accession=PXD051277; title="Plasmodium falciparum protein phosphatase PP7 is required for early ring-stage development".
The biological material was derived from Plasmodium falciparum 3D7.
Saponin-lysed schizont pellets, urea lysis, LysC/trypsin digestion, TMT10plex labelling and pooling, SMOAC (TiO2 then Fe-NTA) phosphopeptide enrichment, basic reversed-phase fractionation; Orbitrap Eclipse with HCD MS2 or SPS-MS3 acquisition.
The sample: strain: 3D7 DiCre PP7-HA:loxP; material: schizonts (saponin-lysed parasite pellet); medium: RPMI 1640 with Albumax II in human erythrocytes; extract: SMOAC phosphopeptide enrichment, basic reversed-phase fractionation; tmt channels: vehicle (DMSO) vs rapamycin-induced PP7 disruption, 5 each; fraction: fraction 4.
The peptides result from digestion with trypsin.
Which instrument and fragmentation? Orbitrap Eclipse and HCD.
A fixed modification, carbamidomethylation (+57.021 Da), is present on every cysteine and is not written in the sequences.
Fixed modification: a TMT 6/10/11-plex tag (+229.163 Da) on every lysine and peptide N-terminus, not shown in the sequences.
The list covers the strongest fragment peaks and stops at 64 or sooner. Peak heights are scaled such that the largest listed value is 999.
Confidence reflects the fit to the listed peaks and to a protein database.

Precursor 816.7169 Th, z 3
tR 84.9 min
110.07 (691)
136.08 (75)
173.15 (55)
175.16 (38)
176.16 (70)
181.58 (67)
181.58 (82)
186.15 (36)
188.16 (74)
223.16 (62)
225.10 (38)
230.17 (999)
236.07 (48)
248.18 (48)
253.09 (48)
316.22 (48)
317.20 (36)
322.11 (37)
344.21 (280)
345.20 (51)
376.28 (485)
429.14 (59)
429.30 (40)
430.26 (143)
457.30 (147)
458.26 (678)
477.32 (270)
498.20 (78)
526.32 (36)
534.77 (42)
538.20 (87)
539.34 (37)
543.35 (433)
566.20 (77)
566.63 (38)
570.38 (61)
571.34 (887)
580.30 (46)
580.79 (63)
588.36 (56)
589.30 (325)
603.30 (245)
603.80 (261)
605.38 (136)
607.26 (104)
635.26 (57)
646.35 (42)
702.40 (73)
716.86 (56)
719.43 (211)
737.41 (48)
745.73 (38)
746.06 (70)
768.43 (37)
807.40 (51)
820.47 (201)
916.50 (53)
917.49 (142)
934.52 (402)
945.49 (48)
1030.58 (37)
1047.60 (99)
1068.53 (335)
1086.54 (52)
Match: NNIPS[Phospho]FS[Phospho]DHINTNQTK [almost certain]
Elemental formula: C93[13C]8H162N26[15N]2O38P2
Explained intensity: 66%
Backbone bonds with an ion: 10 of 15
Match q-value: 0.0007
Protein: Coatomer alpha subunit, putative (PF3D7_0606700, C6KSR5)
Location: 1037-1052
Neutral mass: 2447.129 Da
Annotated peaks: y1 at 376.28; y2 at 477.32; y3 at 605.38; y4 at 719.43; y5 at 820.47; y6 at 934.52; y7 at 1047.60; b1 at 344.21; b2 at 458.26; b3 at 571.34; y3-NH3 at 588.36; y4-NH3 at 702.40; y6-H2O at 916.50; y6-NH3 at 917.49; y7-NH3 at 1030.58; b5-H3PO4 at 737.41; a1 at 316.22; a2 at 430.26; a3 at 543.35; internal-DH-CO at 225.10; internal-DH at 253.09; immonium H at 110.07; tag ion at 230.17